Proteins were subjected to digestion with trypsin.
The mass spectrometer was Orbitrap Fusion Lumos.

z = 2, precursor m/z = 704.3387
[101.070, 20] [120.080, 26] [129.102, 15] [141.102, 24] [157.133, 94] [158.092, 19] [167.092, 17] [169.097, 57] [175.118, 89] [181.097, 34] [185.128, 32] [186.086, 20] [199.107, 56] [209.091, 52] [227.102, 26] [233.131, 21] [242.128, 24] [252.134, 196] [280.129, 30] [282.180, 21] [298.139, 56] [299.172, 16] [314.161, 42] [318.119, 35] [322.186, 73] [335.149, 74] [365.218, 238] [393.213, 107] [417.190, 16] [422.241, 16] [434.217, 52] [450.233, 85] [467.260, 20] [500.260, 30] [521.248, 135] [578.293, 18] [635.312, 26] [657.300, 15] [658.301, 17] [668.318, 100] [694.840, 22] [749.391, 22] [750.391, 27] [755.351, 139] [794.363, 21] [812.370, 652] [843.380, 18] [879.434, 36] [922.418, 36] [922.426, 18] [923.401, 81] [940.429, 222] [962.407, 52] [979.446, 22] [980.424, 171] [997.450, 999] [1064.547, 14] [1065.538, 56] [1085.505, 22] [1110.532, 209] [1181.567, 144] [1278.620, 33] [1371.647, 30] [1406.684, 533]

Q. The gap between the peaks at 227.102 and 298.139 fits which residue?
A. Measured gap 71.037 versus residue mass 71.037: a match to alanine (A).

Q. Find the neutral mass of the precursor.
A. Computed: 1406.663 Da. Method: (m/z − 1.00728) × 2.

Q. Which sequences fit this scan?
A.
1. EPALGQGSFSVC[Carbamidomethyl]R (almost certain, 99%)

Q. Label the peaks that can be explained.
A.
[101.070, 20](imm(Q)) [120.080, 26](imm(F)) [129.102, 15](none) [141.102, 24](int PA-CO) [157.133, 94](int AL-CO) [158.092, 19](y1-NH3+) [167.092, 17](none) [169.097, 57](int PA) [175.118, 89](y1+) [181.097, 34](none) [185.128, 32](int AL) [186.086, 20](int GQ) [199.107, 56](a2+) [209.091, 52](b2-H2O+) [227.102, 26](b2+) [233.131, 21](none) [242.128, 24](none) [252.134, 196](none) [280.129, 30](b3-H2O+) [282.180, 21](int PAL) [298.139, 56](b3+) [299.172, 16](int LGQ) [314.161, 42](none) [318.119, 35](y2-NH3+) [322.186, 73](none) [335.149, 74](y2+) [365.218, 238](none) [393.213, 107](b4-H2O+) [417.190, 16](y3-NH3+) [422.241, 16](none) [434.217, 52](y3+) [450.233, 85](b5-H2O+) [467.260, 20](int PALGQ) [500.260, 30](none) [521.248, 135](y4+) [578.293, 18](b6-H2O+) [635.312, 26](b7-H2O+) [657.300, 15](none) [658.301, 17](none) [668.318, 100](y5+) [694.840, 22](none) [749.391, 22](none) [750.391, 27](none) [755.351, 139](y6+) [794.363, 21](y7-H2O+) [812.370, 652](y7+) [843.380, 18](none) [879.434, 36](none) [922.418, 36](y8-H2O+) [922.426, 18](none) [923.401, 81](y8-NH3+) [940.429, 222](y8+) [962.407, 52](none) [979.446, 22](y9-H2O+) [980.424, 171](y9-NH3+) [997.450, 999](y9+) [1064.547, 14](none) [1065.538, 56](none) [1085.505, 22](none) [1110.532, 209](y10+) [1181.567, 144](y11+) [1278.620, 33](y12+) [1371.647, 30](none) [1406.684, 533](none)

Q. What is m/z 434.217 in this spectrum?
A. That's y3+ at m/z 434.217, in other words the last 3 residues (VCR), charge 1+.